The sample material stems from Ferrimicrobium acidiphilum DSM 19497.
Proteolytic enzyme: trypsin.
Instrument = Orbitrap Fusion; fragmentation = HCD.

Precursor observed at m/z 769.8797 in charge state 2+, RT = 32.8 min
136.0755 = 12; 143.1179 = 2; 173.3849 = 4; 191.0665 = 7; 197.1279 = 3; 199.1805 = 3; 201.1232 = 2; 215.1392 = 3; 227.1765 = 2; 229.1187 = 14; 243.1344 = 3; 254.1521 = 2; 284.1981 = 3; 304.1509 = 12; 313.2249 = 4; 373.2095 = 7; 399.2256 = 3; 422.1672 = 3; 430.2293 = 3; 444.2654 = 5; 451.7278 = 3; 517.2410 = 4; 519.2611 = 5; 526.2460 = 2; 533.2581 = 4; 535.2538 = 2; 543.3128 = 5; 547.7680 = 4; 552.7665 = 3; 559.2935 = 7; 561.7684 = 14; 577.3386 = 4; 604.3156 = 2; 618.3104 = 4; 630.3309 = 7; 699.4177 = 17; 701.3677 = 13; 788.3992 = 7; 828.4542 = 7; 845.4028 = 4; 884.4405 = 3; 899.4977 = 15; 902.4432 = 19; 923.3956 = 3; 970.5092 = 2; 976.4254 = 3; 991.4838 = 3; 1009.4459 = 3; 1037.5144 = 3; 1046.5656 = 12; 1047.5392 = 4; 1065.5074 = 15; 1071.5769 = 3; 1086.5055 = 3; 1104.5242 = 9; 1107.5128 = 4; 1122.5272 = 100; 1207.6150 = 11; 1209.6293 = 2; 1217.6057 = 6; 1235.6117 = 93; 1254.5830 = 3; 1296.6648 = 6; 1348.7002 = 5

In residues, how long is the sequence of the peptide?
Number of residues: 16.

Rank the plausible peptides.
KAIMDAASGGYGLIDG (99%)

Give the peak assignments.
ion	m/z
y2+	191.0665
y3+	304.1509
b3+	313.2249
b4+	444.2654
b5+	559.2935
b6+	630.3309
b7+	701.3677
b8+	788.3992
b10+	902.4432
b10++	451.7278
b11+	1065.5074
b11++	533.2581
b12+	1122.5272
b12++	561.7684
b13+	1235.6117
b13++	618.3104
b14+	1348.7002
y4-H2O+	399.2256
b10-H2O+	884.4405
b12-H2O+	1104.5242
b12-H2O++	552.7665
b13-H2O+	1217.6057
a11+	1037.5144
a13+	1207.6150
internal LI-CO	199.1805
internal ID-CO	201.1232
internal LI	227.1765
internal ID	229.1187
internal GLI	284.1981
immonium Y	136.0755